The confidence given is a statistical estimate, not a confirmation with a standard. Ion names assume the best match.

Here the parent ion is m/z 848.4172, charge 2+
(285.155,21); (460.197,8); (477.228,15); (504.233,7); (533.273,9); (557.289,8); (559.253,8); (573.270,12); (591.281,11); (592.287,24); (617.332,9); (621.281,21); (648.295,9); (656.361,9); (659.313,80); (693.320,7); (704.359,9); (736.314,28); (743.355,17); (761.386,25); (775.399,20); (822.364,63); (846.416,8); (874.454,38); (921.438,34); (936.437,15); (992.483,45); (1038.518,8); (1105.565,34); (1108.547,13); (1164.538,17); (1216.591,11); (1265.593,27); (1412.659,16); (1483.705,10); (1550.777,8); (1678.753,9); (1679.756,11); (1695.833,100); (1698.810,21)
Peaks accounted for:
573.270,b6-18
591.281,b6
659.313,y6
704.359,b7
775.399,b8
822.364,y7
874.454,b9
921.438,y8
992.483,y9
1105.565,y10
1695.833,precursor
Hits:
  FASGDLLAVYPANDSR: high
Elemental formula: C75H114N20O25 | Calculated monoisotopic mass: 1694.8264 Da | Precursor error: -3.9 ppm | Share of listed intensity explained: 53% | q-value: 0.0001 | Taxon: Flavobacterium johnsoniae | Observed mass: 1694.820 Da | Stretches of unproven order: F1-L6, P11-R16
Probable co-eluting peptide: NVAFTDILSDGSSENK/2 at m/z 848.90, with b3 285.155, y4 477.228, b5 533.273, y6 621.281, b6 648.295, y7 736.314, b7 761.386, y11 1164.538, y12 1265.593, y13 1412.659

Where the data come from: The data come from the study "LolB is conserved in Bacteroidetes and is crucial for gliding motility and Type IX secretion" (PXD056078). The sample comes from Flavobacterium johnsoniae. The digestion used trypsin. The instrument used was timsTOF Pro.